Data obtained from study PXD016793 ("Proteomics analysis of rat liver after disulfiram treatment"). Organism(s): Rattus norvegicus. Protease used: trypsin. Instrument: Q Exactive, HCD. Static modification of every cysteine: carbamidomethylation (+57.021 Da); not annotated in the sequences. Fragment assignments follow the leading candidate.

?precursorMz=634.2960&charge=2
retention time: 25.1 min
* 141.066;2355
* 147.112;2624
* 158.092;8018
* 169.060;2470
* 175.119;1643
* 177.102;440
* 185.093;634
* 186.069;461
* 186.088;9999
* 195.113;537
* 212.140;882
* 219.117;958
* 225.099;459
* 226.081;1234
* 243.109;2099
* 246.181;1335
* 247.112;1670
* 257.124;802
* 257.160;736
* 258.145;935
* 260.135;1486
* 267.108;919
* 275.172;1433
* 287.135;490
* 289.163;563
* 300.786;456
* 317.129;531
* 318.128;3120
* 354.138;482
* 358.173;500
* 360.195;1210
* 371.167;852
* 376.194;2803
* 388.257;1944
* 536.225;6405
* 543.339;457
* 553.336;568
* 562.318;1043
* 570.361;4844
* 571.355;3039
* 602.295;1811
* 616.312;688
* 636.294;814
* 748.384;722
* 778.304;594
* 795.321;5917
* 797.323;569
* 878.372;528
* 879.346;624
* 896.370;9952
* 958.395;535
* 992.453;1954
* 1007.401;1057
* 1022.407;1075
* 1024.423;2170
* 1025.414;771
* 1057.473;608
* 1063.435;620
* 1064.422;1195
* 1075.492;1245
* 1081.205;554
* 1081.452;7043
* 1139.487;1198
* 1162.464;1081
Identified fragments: {"147.112": "y1", "246.181": "y2", "562.318": "y6", "748.384": "y8", "992.453": "y10", "1139.487": "y11", "1022.407": "b10", "1075.492": "y11-CH4SO", "212.140": "b2-CH4SO", "1057.473": "b11-CH4SO", "602.295": "precursor-CH4SO++"}
Likeliest peptide: KM[+15.9949]DEADASSAVK - 0.90
Chemical formula: C50H86N14O22S
Theoretical neutral mass: 1266.5762 Da
Matched intensity: 12%
Bond coverage: 6 of 11
From protein: TAR DNA-binding protein 43 (Tardbp, A0A8I6GLU8)
Position in protein: 84-95
Organism: Rattus norvegicus
Neutral mass: 1266.577 Da
Order taken from the database: D3-E4, A5-D6, A7-A10